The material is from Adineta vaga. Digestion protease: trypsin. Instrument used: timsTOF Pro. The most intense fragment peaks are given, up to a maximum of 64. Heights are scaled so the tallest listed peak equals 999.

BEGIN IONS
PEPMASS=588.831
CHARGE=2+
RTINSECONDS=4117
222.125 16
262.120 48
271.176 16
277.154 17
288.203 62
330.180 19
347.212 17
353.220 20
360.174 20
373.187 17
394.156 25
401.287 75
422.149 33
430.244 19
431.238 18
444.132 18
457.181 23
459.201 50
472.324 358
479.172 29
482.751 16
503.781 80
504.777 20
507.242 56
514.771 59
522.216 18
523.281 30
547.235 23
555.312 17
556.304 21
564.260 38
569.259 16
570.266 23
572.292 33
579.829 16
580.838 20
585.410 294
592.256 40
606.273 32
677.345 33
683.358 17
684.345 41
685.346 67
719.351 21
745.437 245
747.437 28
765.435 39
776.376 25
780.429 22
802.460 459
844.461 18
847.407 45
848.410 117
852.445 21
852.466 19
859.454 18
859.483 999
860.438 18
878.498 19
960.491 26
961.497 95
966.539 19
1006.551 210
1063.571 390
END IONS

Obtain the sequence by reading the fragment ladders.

The precursor appears at m/z 588.831 with charge 2+; its neutral mass is 1175.647 Da.

y series, read from the C-terminus, beginning at water plus a proton (19.018):
y2 288.203: +269.185 = possibly L/I + R
y3 401.287: +113.084 = L/I
y4 472.324: +71.037 = A
y5 585.410: +113.086 = L/I
y6 745.437: +160.027 = C(+57.02)
y7 802.460: +57.023 = G
y8 859.483: +57.023 = G
y9 1006.551: +147.068 = F
y10 1063.571: +57.020 = G
Interval from the last y ion to the full peptide (MH+): 113.08 = L/I

b ladder from the N-terminus, baseline proton = 1.007:
b 592.256: +591.249 = residues left unassigned
b 776.376: +184.120 = possibly A + L/I
What remains between the final b ion and the whole peptide (MH+, less water)? 382.27 = residues left unassigned

Sequence with mass gaps: LGFGGC[Carbamidomethyl]LAL{269.185}. Mass does not tell L from I, so L stands for either.

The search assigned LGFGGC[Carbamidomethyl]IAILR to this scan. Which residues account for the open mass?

269.185 Da is LR, whose residues add up to 269.185.
Peptide mass: 1175.648 Da (calculated).

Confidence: 99%
Fragment annotation: 859.483 is y8, 802.460 is y7, 1063.571 is y10, 472.324 is y4, 585.410 is y5, 745.437 is y6, 1006.551 is y9, 503.781 is y9²⁺, 401.287 is y3, 288.203 is y2, 262.120 is int(GFG), 592.256 is b6, 564.260 is a6, 422.149 is int(FGGC[Carbamidomethyl]), 776.376 is b8, 430.244 is y8²⁺, 271.176 is y2-NH3, 579.829 is p-H2O²⁺